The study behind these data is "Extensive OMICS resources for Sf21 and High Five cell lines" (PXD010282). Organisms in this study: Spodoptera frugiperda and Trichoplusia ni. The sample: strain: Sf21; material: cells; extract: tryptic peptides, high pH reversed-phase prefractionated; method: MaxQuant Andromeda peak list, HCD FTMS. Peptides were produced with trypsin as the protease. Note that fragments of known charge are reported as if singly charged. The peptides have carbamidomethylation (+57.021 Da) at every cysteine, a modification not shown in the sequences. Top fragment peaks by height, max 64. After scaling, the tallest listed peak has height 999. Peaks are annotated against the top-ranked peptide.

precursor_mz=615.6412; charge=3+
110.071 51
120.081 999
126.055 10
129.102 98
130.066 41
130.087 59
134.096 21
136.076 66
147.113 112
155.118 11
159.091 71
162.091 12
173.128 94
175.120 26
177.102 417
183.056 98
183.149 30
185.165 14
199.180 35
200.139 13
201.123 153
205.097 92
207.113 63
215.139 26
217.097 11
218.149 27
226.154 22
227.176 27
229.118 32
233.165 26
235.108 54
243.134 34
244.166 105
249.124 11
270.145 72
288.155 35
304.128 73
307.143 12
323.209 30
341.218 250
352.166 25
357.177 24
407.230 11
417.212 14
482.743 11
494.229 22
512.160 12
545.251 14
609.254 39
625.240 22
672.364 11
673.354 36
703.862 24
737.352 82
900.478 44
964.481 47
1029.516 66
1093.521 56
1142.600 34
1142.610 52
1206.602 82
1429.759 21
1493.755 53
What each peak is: 147.11 is y1 +K, 218.15 is y2 +A, 494.23 is y4 +EM[Oxidation], 609.25 is y5 +D, 737.35 is y6 +K, 964.48 is y8 +NI, 482.74 is y8 2+, 1093.52 is y9 +E, 1206.60 is y10 +I, 703.86 is y12 2+ +SI, 1493.76 is y13 +S, 205.10 is b2 +GF, 352.17 is b3 +F, 129.10 is y1-H2O, 130.09 is y1-NH3, 200.14 is y2-H2O, 201.12 is y2-NH3, 673.35 is y6-CH4SO, 417.21 is y7-NH3 2+, 900.48 is y8-CH4SO, 1029.52 is y9-CH4SO, 1142.61 is y10-CH4SO, 1429.76 is y13-CH4SO, 177.10 is a2, 199.18 is internal II-CO, 207.11 is internal FS-CO, 215.14 is internal IE-CO, 217.10 is internal FS-H2O, 227.18 is internal II, 235.11 is internal FS, 243.13 is internal IE, 270.15 is internal SSI-H2O, 288.16 is internal SSI, 357.18 is internal IEN, 120.08 is imm. F
Plausible peptides:
  GFFSSIIENIKDEM[Oxidation]AK 95%
Mods: oxidation on M14
Mass error: -0.4 ppm
Explained intensity: 71%
Cleavages seen: 11 of 15